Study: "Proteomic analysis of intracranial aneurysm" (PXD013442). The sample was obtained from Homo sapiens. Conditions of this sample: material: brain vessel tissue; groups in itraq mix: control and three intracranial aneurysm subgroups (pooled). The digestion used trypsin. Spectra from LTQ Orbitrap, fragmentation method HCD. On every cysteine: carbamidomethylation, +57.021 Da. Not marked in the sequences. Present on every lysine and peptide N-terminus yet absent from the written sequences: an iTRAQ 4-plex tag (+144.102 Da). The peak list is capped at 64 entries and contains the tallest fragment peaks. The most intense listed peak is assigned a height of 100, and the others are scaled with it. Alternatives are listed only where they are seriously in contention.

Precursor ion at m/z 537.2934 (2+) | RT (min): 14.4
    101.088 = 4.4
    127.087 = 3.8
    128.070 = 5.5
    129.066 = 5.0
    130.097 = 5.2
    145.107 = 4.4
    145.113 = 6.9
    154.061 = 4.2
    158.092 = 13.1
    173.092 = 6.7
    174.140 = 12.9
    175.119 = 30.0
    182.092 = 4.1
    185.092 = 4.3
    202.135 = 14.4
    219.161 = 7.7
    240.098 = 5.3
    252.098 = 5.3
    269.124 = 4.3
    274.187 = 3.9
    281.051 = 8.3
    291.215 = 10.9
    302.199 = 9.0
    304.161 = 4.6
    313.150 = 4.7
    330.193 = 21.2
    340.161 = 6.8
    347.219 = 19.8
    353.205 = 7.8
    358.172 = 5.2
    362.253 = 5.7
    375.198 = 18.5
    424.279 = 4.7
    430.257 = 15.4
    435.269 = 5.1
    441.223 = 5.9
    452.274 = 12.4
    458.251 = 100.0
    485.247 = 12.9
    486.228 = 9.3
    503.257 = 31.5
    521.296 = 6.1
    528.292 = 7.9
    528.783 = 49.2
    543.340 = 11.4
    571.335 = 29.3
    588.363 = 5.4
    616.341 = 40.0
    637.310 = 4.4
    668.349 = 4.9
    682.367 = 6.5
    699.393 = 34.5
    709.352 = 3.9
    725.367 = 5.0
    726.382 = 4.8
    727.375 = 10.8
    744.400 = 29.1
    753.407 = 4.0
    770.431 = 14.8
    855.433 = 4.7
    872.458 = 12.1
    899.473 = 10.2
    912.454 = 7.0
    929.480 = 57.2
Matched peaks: 458.251 b3; 528.783 parent-NH3^2; 616.341 y5; 699.393 b5; 503.257 y4; 175.119 y1; 571.335 b4; 744.400 y6; 330.193 b2; 375.198 y3; 430.257 a3; 770.431 b6; 158.092 y1-NH3; 485.247 y4-H2O; 872.458 y7; 543.340 a4; 727.375 y6-NH3; 899.473 b7; 486.228 y4-NH3; 528.292 parent-H2O^2; 682.367 b5-NH3; 441.223 b3-NH3; 358.172 y3-NH3; 855.433 y7-NH3; 304.161 y2; 753.407 b6-NH3
Candidate sequences:
- GQQLQAER, probability 0.99
Modifications: only the fixed ones; Elemental formula: C41[13C]3H76N15[15N]O15; Calculated monoisotopic mass: 1072.5747 Da; Error: -2.3 ppm; Intensity explained: 64%; Cleavages seen: 7 of 7; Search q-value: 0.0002; From protein: Myosin-11 (MYH11, P35749); Residues: 938-945; Measured neutral mass: 1072.572 Da; Residues the ladder does not order: none